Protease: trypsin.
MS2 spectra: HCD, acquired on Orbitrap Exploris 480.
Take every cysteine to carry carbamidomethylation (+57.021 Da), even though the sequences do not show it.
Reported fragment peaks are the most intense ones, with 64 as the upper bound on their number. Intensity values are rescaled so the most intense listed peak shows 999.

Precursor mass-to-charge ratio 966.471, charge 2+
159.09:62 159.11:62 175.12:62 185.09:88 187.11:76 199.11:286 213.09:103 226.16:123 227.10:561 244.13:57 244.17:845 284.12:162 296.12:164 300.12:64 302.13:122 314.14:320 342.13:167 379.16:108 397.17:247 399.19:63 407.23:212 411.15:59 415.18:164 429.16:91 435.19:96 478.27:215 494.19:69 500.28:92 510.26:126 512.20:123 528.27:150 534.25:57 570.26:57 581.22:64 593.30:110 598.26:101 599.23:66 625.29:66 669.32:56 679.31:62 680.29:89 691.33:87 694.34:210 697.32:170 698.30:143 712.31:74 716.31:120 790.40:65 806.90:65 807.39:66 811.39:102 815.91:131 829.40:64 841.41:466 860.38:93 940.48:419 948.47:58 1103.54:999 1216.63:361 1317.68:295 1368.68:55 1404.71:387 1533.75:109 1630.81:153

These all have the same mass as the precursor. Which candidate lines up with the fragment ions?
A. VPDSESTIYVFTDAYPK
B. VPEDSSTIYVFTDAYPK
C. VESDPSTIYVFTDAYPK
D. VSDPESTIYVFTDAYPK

The answer is D, VSDPESTIYVFTDAYPK. Match counts for b and y ions: 15 for A, 13 for B, 13 for C and 19 for D.

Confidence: almost certain, 99%
Assigned peaks:
* 159.11 = a2
* 185.09 = internal DP-CO
* 187.11 = b2
* 199.11 = internal PE-CO
* 213.09 = internal DP
* 226.16 = y2-H2O
* 227.10 = internal PE
* 244.17 = y2
* 284.12 = b3-H2O
* 296.12 = internal PES-H2O
* 300.12 = internal SDP
* 302.13 = b3
* 314.14 = internal PES
* 342.13 = internal DPE
* 399.19 = b4
* 407.23 = y3
* 415.18 = internal PEST
* 429.16 = internal SDPE
* 435.19 = internal FTDA
* 478.27 = y4
* 528.27 = internal PESTI
* 593.30 = y5
* 691.33 = internal PESTIY
* 694.34 = y6
* 698.30 = b7-H2O
* 716.31 = b7
* 806.90 = y14-H2O(2+)
* 807.39 = y14-NH3(2+)
* 811.39 = b8-H2O
* 815.91 = y14(2+)
* 829.40 = b8
* 841.41 = y7
* 940.48 = y8
* 1103.54 = y9
* 1216.63 = y10
* 1317.68 = y11
* 1404.71 = y12
* 1533.75 = y13
* 1630.81 = y14